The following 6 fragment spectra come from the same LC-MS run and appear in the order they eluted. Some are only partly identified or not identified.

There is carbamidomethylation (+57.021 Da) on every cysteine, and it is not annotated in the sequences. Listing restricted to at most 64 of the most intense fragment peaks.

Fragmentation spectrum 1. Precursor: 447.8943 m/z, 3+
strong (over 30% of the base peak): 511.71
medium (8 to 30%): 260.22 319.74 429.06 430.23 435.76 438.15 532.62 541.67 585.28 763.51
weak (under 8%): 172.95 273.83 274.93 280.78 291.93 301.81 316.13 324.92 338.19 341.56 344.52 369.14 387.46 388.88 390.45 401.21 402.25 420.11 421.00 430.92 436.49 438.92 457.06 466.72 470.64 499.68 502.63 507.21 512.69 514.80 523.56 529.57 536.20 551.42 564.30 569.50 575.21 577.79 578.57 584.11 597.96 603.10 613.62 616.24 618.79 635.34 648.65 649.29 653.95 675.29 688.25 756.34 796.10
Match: DGFFTVN[Deamidated]GKDIK, 95%
Fragment matches:
ion	m/z
b2	172.95
y2	260.22
y6++	338.19
y8++	438.15
y9++	511.71
b10-H2O++	532.62
b10++	541.67
y10++	585.28
y6	675.29

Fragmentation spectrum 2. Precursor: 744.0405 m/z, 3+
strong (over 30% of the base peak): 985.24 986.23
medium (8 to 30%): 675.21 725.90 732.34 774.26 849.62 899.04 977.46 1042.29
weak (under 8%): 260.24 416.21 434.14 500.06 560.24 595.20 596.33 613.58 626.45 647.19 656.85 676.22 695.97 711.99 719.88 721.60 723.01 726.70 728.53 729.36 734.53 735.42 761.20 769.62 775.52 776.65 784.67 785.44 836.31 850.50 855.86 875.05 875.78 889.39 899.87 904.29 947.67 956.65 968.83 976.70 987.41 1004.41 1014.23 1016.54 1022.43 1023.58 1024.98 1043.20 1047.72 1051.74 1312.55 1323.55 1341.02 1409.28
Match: FNGDVEVKDGFFTVN[Deamidated]GKDIK, 98%
Fragment matches:
ion	m/z
y2	260.24
b4	434.14
y5	560.24
y6	675.21
y6 isotope	676.22
b7	761.20
y7	774.26
y15++	849.62
b8	889.39
y16++	899.04
y17++	956.65
y18++	985.24
b18++	986.23
b9	1004.41
y9	1022.43
y9 isotope	1023.58
y19++ or b19++	1042.29

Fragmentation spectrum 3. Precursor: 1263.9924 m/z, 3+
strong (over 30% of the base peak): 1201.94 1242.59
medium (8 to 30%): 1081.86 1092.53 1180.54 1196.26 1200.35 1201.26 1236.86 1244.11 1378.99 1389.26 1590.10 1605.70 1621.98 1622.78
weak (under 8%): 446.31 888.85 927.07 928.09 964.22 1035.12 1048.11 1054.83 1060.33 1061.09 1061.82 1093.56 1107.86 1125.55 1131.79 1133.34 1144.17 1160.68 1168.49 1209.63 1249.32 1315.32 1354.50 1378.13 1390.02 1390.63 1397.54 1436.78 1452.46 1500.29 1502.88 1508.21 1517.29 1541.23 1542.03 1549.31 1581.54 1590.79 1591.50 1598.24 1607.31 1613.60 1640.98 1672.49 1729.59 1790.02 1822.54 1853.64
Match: ADFNVPM[Oxidation]KDGAITNDNRIVQALPTINYLIENNAK as its M+1 isotope, 70%
Fragment matches:
ion	m/z
y4	446.31
y29+++	1081.86
y19++	1092.53
b21++	1144.17
b22++	1200.35
y32+++	1201.94
y25++	1378.13
y13	1502.88
b15	1605.70
y29++	1621.98
b30++	1672.49
b31++	1729.59

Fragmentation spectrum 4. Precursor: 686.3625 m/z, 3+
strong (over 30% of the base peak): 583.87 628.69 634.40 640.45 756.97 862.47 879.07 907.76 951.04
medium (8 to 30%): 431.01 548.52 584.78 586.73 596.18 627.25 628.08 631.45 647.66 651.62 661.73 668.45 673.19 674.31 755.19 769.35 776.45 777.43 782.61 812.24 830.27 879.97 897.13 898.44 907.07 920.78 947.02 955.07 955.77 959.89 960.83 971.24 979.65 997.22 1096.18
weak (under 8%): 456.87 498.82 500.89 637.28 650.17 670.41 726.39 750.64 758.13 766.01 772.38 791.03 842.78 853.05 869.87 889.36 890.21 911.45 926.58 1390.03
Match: IQEVEGIEVVAINDLTDAK as its M+1 isotope, 70%
Fragment matches:
ion	m/z
b10++	548.52
b11++	583.87
a6	628.08
b12++	640.45
b14++	755.19
b7	769.35
b15++	812.24
b16++	862.47
y8	889.36
y17++	907.76
b18++	955.77
b9	997.22
b10	1096.18

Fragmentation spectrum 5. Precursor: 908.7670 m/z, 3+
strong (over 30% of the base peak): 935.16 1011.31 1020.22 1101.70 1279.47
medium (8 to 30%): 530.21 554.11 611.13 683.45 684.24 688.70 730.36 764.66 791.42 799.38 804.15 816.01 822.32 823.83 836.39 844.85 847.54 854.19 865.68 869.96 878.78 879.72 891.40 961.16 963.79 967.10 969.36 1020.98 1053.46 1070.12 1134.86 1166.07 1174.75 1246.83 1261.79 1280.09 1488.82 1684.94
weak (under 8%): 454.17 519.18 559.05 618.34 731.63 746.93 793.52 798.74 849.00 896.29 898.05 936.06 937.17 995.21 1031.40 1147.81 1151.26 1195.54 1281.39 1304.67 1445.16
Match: DVCSPGNPRDTSIEDIIGLYQNLM[Oxidation] as its M+1 isotope, 99%
Fragment matches:
ion	m/z
b5	559.05
y5	684.24
b7	730.36
b14++	764.66
a8	799.38
b15++	822.32
y7-H2O	836.39
y7	854.19
b16-H2O++	869.96
b16++	878.78
b17++	935.16
b18++	963.79
b19-H2O++	1011.31
b19++	1020.22
b20++	1101.70
b21++ or y21-H2O++	1166.07
y10	1195.54
b23++	1279.47
y23++	1304.67

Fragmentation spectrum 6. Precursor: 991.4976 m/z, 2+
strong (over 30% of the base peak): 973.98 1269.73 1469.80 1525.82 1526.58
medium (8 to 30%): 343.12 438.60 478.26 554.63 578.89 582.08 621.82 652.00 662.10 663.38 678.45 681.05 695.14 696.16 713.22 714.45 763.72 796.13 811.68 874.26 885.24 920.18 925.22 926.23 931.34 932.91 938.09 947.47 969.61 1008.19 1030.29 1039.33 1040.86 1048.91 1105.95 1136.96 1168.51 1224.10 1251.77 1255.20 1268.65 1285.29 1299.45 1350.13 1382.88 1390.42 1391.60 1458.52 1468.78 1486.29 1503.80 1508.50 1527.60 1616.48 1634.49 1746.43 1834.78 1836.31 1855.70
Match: VN[Deamidated]QIGSLTETFEAIEMAK, 55%; alternatively VNQ[Deamidated]IGSLTETFEAIEMAK, 45%
Localization is not certain.
Fragment matches for the leading candidate:
ion	m/z
b3	343.12
y4	478.26
b7	713.22
y9	1039.33
y10	1168.51
y11	1269.73
y12	1382.88
y13	1469.80
y14	1526.58
y14 isotope	1527.60

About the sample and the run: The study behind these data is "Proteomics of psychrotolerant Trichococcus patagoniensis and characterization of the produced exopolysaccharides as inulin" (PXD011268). The specimen is from Trichococcus patagoniensis. Conditions of this sample: strain: DSM 18806T; material: cells; treatment: growth at 30 °C; extract: French press lysate, in-gel tryptic digest; fraction: gel slice b. The digesting enzyme was trypsin. Instrument = LTQ Orbitrap; fragmentation = CID. Expect fragment mass errors of up to 0.5 m/z.